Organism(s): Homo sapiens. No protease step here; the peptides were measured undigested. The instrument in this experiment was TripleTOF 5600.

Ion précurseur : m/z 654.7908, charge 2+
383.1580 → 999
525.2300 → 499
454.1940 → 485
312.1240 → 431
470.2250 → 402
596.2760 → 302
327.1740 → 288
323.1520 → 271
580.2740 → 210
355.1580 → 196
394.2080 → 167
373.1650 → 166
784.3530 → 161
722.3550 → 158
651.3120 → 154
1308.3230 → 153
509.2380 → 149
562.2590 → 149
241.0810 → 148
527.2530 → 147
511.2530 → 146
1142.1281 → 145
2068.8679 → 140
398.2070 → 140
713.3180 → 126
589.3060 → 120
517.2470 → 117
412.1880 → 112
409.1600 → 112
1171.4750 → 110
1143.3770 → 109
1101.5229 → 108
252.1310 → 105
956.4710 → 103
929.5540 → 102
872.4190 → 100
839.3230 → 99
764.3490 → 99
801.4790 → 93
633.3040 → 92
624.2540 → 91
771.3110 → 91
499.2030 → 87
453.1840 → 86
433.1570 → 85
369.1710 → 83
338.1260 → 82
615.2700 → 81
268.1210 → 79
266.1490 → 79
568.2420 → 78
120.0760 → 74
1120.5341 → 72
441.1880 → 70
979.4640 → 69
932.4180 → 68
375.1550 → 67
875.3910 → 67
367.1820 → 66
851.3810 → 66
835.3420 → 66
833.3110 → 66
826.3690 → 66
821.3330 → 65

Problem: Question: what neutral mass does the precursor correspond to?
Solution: 1307.567 Da, where the mass equals 2 times (m/z − 1.00728).

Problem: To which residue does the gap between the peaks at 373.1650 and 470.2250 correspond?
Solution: They sit 97.0600 apart, and that matches proline (P) (residue mass 97.0528).

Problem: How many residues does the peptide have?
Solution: The peptide has 15 residues.

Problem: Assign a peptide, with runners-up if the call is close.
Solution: (-17.03)-QEAAAAAADGPPAAD - confident

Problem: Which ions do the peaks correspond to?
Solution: b(2) = 241.0810 | internal GPP = 252.1310 | internal PPA = 266.1490 | b(3) = 312.1240 | y(4)-H2O = 355.1580 | y(4) = 373.1650 | b(4) = 383.1580 | b(5) = 454.1940 | y(5) = 470.2250 | y(6)-H2O = 509.2380 | b(6) = 525.2300 | y(6) = 527.2530 | b(7) = 596.2760 | y(7)-H2O = 624.2540 | y(8) = 713.3180 | b(9)-H2O = 764.3490 | y(9) = 784.3530 | b(10)-H2O = 821.3330 | b(10) = 839.3230 | y(12)-H2O = 979.4640

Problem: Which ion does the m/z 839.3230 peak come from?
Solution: m/z: 839.3230 | Ion: b(10) | Description: the first 10 residues (QEAAAAAADG), charge 1+